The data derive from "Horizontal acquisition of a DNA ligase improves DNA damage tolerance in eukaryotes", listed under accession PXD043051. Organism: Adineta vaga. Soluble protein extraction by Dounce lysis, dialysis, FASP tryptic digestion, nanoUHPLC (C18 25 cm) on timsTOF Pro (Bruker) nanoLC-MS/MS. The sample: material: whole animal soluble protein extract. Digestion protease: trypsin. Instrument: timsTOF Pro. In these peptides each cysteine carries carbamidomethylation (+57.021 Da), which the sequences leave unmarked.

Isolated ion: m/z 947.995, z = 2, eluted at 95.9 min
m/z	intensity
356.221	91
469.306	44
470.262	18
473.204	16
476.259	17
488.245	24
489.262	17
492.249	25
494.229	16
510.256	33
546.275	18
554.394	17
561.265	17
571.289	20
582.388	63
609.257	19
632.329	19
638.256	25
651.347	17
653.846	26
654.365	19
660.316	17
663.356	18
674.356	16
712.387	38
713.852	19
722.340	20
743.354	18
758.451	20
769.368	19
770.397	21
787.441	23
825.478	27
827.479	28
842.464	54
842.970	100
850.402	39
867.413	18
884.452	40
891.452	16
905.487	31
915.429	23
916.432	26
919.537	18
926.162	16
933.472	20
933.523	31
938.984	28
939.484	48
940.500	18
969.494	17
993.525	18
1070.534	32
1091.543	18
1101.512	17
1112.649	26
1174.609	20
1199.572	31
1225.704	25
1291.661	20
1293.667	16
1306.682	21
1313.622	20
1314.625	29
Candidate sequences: {"LIEILNEWNLFAYEK": "probable, 90%"}
Modified residues: none
Share of listed intensity explained: 38%
Bond coverage: 9 of 14
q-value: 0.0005
Order not fixed by the main ion series: I2-E3, L10-F11, A12-K15
Matched peaks: y4 at 510.26, y6 at 770.40, y7 at 884.45, y8 at 1070.53, y9 at 1199.57, y10 at 1313.62, y11²⁺ at 713.85, y14²⁺ at 891.45, b3 at 356.22, b4 at 469.31, b5 at 582.39, b7 at 825.48, y4-H2O at 492.25, y7-NH3 at 867.41, b8-H2O at 993.53, a5 at 554.39, parent-H2O²⁺ at 938.98, parent-NH3²⁺ at 939.48, internal EILN at 470.26, y10 iso1 at 1314.63